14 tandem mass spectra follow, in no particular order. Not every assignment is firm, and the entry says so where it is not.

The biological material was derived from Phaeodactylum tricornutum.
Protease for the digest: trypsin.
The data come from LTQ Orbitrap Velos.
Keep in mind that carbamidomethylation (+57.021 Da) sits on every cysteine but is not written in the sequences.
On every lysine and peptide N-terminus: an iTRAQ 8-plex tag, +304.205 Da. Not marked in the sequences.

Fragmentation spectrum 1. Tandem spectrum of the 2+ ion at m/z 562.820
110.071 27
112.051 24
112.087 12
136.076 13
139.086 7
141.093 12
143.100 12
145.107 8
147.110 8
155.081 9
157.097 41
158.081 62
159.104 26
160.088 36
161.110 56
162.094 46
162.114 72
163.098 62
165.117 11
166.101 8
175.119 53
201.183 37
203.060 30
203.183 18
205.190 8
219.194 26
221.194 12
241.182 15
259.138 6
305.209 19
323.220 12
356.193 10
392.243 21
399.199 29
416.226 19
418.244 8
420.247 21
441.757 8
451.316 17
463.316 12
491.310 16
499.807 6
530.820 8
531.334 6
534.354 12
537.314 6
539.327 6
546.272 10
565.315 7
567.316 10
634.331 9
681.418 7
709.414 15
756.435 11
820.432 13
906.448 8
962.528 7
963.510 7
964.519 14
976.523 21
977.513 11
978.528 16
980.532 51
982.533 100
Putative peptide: SVAFPSGR
Match probability: 40%
Lower-ranked matches: something else (prob. 60%)
Precursor neutral mass: 1123.625 Da
Marked peaks:
- 112.087: immonium R-NH3
- 175.119: y1
- 392.243: b1
- 399.199: y4-NH3
- 416.226: y4
- 463.316: a2
- 491.310: b2
- 534.354: a3
- 546.272: y5-NH3
- 634.331: y6
- 681.418: a4
- 709.414: b4

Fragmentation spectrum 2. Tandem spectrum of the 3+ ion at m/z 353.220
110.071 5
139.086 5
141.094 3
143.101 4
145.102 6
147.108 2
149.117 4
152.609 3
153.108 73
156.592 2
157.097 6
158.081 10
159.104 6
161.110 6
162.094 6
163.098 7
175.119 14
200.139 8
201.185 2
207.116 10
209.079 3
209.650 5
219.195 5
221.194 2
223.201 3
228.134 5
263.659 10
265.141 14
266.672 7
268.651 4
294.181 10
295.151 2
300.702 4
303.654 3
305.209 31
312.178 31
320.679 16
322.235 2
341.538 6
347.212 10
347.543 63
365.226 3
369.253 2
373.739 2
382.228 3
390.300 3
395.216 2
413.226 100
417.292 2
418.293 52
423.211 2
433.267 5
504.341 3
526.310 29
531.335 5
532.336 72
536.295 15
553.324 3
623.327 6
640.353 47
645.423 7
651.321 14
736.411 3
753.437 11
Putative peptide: unidentified
Precursor neutral mass: 1056.638 Da

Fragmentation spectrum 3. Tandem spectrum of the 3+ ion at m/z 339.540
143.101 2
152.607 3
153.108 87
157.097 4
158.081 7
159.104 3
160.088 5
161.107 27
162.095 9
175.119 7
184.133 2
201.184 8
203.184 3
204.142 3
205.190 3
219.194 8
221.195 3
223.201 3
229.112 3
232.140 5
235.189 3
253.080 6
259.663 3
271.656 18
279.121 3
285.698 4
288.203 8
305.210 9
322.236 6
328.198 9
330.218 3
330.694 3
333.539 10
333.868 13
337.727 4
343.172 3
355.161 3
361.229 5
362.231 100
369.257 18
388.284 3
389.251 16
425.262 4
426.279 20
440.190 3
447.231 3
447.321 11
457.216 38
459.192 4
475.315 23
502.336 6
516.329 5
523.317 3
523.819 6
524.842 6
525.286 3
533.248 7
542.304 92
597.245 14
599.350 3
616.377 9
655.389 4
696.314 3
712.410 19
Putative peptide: unidentified
Precursor neutral mass: 1015.598 Da

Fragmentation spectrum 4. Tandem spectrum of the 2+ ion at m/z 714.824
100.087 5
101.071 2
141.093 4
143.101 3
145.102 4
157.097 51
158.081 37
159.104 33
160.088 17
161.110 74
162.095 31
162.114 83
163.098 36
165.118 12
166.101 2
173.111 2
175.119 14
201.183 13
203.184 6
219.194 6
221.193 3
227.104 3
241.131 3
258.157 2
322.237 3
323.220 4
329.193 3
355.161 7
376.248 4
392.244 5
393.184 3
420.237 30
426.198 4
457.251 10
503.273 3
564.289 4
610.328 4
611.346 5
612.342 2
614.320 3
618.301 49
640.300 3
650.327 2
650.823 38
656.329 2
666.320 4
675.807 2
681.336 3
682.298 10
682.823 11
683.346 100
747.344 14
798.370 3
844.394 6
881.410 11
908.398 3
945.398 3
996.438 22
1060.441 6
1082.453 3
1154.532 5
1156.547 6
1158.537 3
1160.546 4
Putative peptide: DM(ox)DPEQAM(ox)R
Match probability: 30%
Lower-ranked matches: something else (prob. 70%)
Precursor neutral mass: 1427.633 Da
Marked peaks:
- 101.071: immonium Q
- 175.119: y1
- 258.157: y2-CH4SO
- 329.193: y3-CH4SO
- 392.244: a1
- 393.184: y3
- 420.237: b1
- 457.251: y4-CH4SO
- 503.273: b2-CH4SO
- 618.301: b3-CH4SO
- 682.298: b3
- 682.823: precursor-CH4SO++
- 683.346: y6-CH4SO
- 747.344: y6
- 798.370: y7-CH4SO
- 844.394: b5-CH4SO
- 908.398: b5

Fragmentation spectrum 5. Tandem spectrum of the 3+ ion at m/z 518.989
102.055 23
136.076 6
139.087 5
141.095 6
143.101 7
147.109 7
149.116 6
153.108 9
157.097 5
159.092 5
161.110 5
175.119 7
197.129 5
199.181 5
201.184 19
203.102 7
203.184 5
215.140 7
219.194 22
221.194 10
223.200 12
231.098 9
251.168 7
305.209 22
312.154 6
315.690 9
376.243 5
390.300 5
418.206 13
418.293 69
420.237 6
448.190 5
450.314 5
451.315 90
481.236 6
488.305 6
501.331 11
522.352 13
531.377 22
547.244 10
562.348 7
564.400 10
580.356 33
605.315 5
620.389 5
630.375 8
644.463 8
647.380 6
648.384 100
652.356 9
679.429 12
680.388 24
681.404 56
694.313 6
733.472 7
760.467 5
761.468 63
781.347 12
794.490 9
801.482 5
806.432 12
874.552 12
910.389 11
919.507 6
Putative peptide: LTELLTEK
Match probability: 95%
Lower-ranked matches: none
Matched intensity: 59% | Protein: MAP65_ASE1 (PHATRDRAFT_43122, B7FQQ0) | Protein positions: 497-504 | Precursor neutral mass: 1553.945 Da
Marked peaks:
- 102.055: immonium E
- 197.129: internal LT-H2O
- 203.102: internal TE-CO
- 215.140: internal LT
- 231.098: internal TE
- 305.209: intact tag
- 390.300: a1
- 418.293: b1
- 451.315: y1
- 501.331: b2-H2O
- 562.348: y2-H2O
- 580.356: y2
- 620.389: a3
- 630.375: b3-H2O
- 648.384: b3
- 681.404: y3
- 733.472: a4
- 761.468: b4
- 794.490: y4
- 874.552: b5

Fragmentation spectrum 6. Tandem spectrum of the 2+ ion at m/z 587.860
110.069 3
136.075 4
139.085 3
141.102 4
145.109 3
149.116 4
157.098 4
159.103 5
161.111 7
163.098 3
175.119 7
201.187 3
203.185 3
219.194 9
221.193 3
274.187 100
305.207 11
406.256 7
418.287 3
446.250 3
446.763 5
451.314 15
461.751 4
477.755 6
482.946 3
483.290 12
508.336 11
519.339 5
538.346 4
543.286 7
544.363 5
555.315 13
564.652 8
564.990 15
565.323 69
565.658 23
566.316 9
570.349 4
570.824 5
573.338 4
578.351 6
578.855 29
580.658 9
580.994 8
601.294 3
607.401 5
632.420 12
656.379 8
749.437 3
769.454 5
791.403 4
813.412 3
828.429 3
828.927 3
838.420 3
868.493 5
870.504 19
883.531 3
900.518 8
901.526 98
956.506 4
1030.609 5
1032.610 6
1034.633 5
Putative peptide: TLIGPDVR
Match probability: 50%
Lower-ranked matches: something else (prob. 50%)
Precursor neutral mass: 1173.705 Da
Marked peaks:
- 175.119: y1
- 274.187: y2
- 406.256: b1
- 519.339: b2
- 543.286: y5
- 578.855: precursor-H2O++
- 632.420: b3
- 656.379: y6
- 769.454: y7
- 883.531: b6-H2O
- 901.526: b6

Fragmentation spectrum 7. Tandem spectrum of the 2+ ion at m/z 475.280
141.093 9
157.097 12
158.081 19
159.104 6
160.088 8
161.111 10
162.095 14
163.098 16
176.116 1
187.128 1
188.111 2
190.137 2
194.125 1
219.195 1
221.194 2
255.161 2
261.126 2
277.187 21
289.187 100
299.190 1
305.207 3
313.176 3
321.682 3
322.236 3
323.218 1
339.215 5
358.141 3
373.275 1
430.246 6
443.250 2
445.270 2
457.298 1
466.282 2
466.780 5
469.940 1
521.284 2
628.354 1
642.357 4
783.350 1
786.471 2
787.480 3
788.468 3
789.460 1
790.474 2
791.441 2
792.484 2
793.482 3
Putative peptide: none found
Precursor neutral mass: 948.545 Da

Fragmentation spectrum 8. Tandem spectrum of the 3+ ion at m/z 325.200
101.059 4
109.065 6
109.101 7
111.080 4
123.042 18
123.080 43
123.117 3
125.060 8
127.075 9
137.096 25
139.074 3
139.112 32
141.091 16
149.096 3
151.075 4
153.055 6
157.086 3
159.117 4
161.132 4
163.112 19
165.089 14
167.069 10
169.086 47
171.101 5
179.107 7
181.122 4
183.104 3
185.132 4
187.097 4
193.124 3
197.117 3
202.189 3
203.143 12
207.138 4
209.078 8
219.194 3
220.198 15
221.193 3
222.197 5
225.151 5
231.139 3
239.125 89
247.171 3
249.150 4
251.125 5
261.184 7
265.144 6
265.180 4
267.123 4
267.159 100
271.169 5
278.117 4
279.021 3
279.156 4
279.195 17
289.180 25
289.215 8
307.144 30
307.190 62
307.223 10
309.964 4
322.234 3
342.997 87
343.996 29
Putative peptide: unassigned
Precursor neutral mass: 972.578 Da

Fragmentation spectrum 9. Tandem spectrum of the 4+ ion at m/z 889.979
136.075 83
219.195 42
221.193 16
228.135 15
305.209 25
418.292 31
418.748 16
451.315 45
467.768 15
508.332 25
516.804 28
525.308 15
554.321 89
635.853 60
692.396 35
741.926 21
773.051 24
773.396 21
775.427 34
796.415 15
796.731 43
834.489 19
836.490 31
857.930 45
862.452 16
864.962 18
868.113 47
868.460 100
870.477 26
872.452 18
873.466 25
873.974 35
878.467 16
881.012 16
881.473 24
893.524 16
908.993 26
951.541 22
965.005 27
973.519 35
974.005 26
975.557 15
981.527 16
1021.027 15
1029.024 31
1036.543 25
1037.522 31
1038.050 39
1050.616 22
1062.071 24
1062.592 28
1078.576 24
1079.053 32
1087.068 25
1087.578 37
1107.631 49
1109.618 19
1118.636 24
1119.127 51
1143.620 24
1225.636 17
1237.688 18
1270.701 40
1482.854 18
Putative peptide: no reliable match
Precursor neutral mass: 3555.887 Da

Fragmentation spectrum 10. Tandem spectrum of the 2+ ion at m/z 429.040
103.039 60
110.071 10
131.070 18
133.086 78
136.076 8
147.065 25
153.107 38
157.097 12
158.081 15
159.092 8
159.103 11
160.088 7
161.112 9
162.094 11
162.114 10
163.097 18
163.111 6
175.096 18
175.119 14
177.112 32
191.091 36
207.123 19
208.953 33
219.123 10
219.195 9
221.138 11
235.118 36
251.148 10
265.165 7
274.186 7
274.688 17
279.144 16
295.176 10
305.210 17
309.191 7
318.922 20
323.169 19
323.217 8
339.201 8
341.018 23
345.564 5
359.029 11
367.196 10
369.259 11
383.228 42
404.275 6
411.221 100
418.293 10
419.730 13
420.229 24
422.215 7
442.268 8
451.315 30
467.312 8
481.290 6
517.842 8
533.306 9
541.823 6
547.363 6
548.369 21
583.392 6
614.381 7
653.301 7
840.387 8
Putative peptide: no reliable match
Precursor neutral mass: 856.065 Da

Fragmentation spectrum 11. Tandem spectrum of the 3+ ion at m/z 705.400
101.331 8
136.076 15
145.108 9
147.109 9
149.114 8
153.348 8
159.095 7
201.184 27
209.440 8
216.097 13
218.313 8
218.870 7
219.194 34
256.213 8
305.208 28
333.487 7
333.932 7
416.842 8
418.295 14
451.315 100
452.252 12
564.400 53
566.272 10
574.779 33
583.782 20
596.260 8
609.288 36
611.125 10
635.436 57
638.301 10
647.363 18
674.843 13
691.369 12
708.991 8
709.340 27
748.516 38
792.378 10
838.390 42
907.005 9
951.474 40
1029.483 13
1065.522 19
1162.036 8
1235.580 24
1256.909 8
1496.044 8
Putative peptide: M(ox)EGAEINTSLLALK
Match probability: 99%
Lower-ranked matches: none
Matched intensity: 49% | Protein: Kinesin motor domain-containing protein (PTTT1_LOCUS53095, A0A8J9SIR3) | Protein positions: 161-174 | Precursor neutral mass: 2113.178 Da
Marked peaks:
- 216.097: internal NT
- 451.315: y1
- 452.252: b1
- 564.400: y2
- 635.436: y3
- 638.301: b3
- 709.340: b4
- 748.516: y4
- 838.390: b5
- 951.474: b6
- 1065.522: b7
- 1235.580: b9-H2O

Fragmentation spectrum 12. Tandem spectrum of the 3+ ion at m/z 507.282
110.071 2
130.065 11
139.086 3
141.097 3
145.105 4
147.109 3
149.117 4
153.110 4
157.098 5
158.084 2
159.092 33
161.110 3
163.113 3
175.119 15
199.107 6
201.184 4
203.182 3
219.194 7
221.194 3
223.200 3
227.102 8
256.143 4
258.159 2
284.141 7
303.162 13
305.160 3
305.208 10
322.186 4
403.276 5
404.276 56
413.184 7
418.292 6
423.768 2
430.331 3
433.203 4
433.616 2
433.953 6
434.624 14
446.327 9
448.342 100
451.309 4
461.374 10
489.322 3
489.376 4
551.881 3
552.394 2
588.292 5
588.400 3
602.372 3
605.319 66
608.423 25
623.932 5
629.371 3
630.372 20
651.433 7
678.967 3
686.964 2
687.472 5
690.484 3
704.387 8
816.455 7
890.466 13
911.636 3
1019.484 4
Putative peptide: VPEWVPWFR
Match probability: 90%
Lower-ranked matches: none
Matched intensity: 46% | Protein: Uncharacterized protein (PTTT1_LOCUS15981, A0A8J9SJA6) | Protein positions: 2-10 | Precursor neutral mass: 1518.824 Da
Marked peaks:
- 159.092: immonium W
- 175.119: y1
- 199.107: internal PE-CO
- 227.102: internal PE
- 256.143: internal PW-CO
- 284.141: internal PW
- 303.162: y4++
- 305.160: y2-NH3
- 322.186: y2
- 404.276: b1
- 413.184: internal PEW
- 588.292: y4-NH3
- 605.319: y4
- 630.372: b3
- 704.387: y5
- 816.455: b4
- 890.466: y6

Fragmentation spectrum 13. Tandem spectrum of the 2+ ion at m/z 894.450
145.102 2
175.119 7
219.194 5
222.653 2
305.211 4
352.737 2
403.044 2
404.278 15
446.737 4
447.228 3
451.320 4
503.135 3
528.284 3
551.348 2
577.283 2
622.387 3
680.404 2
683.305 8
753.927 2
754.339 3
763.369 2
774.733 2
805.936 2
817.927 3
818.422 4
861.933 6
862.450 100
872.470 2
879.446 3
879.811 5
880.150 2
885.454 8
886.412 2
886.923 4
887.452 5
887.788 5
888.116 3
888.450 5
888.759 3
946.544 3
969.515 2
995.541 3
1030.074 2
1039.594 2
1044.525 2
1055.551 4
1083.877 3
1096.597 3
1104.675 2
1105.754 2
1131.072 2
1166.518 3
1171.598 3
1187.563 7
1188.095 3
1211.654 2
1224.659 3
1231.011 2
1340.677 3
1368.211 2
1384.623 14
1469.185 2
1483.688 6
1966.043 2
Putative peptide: VFAAM(ox)ELESWER
Match probability: 70%
Lower-ranked matches: something else (prob. 30%)
Precursor neutral mass: 1786.885 Da
Marked peaks:
- 175.119: y1
- 305.211: intact tag
- 404.278: b1
- 551.348: b2
- 577.283: y4
- 622.387: b3
- 862.450: precursor-CH4SO++
- 885.454: precursor-H2O++
- 969.515: b6
- 1166.518: y9
- 1384.623: y11

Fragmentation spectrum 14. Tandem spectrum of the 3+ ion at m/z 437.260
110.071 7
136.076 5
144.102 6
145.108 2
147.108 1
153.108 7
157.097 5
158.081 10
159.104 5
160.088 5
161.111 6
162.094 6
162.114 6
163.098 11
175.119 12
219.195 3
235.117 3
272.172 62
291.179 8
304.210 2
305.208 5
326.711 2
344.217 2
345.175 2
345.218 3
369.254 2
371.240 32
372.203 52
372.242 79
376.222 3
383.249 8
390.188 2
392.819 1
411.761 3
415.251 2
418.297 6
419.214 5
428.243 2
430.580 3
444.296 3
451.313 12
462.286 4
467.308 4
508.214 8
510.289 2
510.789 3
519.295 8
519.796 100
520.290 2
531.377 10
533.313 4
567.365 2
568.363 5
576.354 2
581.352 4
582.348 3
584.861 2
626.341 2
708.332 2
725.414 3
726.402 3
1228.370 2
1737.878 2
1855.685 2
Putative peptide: LLPHGTDPR
Match probability: 45%
Lower-ranked matches: something else (prob. 55%)
Precursor neutral mass: 1308.758 Da
Marked peaks:
- 110.071: immonium H
- 175.119: y1
- 272.172: y2
- 383.249: b4++
- 390.188: y7++
- 411.761: b5++
- 418.297: b1
- 462.286: b6++
- 508.214: internal PHGTD
- 510.789: b7-H2O++
- 519.796: b7++
- 531.377: b2